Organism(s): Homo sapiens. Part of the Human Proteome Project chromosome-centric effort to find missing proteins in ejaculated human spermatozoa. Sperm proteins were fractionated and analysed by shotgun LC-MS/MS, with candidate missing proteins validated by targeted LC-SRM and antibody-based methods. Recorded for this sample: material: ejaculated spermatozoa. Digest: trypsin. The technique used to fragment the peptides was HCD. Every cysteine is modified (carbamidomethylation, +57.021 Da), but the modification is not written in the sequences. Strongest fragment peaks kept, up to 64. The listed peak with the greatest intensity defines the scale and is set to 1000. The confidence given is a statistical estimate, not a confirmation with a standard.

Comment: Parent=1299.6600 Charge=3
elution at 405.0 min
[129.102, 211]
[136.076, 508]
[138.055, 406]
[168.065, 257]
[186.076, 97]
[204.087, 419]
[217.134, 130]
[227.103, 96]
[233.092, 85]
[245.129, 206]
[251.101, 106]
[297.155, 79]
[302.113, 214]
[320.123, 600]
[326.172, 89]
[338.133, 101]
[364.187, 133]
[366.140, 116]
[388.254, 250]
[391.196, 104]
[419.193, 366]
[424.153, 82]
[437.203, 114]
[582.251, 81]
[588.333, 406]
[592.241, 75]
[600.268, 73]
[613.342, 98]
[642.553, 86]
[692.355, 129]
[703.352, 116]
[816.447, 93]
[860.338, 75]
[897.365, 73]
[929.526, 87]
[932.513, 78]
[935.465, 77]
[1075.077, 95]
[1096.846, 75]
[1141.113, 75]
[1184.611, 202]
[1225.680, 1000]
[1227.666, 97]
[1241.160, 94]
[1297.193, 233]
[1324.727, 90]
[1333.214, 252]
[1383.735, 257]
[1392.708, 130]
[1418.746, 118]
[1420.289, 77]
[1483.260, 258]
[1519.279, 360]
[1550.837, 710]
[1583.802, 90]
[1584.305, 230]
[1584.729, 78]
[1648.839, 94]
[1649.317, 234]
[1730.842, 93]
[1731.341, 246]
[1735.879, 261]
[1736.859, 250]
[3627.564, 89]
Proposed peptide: YSSVYMEAEATALLSDTSLKGQ[Deamidated]PEVPAQLLDAEGAIK (good, 85%)
Modified residues: deamidation on Q22; Elemental formula: C171H274N40O61S; Calculated monoisotopic mass: 3895.9289 Da; Matched intensity: 64%; Cleavages seen: 19 of 36; Organism: Homo sapiens; Precursor neutral mass: 3895.958 Da
Matched peaks:
  1225.680 y12
  1550.837 y15
  320.123 b3-H2O
  136.076 imm(Y)
  588.333 y6
  419.193 b4-H2O
  1519.279 y30(2+)
  1383.735 y27(2+)
  1333.214 y26(2+)
  388.254 y4
  1731.341 y33(2+) iso1
  1649.317 y32(2+)
  1584.305 y31(2+) iso1
  129.102 y1-H2O
  1184.611 y23(2+)
  703.352 y7
  437.203 b4
  251.101 b2
  338.133 b3
  613.342 y12(2+)
  227.103 int(Q[Deamidated]P)
  1075.077 y21-NH3(2+)
  1241.160 y24(2+)
  816.447 y8
  1730.842 y33(2+)
  1583.802 y31(2+)
  1324.727 y13
  326.172 int(PEV)
  929.526 y9
  233.092 b2-H2O
  424.153 int(YME)
  582.251 b5-H2O
  297.155 int(PAQ)
  860.338 b7
  1141.113 y22(2+)
  600.268 b5